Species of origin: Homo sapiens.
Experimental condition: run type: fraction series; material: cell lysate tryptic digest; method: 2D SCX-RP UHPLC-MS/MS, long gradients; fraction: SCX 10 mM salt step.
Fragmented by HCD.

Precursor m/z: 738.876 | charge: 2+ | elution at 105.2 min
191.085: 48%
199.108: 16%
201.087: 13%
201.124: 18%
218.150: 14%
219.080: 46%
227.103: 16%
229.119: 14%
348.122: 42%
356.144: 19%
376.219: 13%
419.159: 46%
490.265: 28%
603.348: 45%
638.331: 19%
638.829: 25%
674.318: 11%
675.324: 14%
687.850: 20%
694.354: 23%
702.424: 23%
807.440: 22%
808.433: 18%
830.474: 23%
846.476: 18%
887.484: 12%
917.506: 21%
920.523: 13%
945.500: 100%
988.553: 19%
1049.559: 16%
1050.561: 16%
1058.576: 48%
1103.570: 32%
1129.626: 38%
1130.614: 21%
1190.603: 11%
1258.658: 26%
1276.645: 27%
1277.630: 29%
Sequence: SMQ[Deamidated]AIDQVINSAAK (confidence 99%)
Formula: C61H105N17O23S | Theoretical neutral mass: 1475.7290 Da | Share of listed intensity explained: 55% | Bond coverage: 9 of 13 | From protein: Pyruvate dehydrogenase E1 component subunit beta, mitochondrial (PDHB, P11177) | Location: 116-129 | Species: Homo sapiens
Matched peaks: y2 at 218.150, y4 at 376.219, y5 at 490.265, y6 at 603.348, y8 at 830.474, y9 at 945.500, y10 at 1058.576, y11 at 1129.626, y12 at 1258.658, b2 at 219.080, b3 at 348.122, b4 at 419.159, y2-NH3 at 201.124, a2 at 191.085, int. Q[Deamidated]A at 201.087, int. ID at 229.119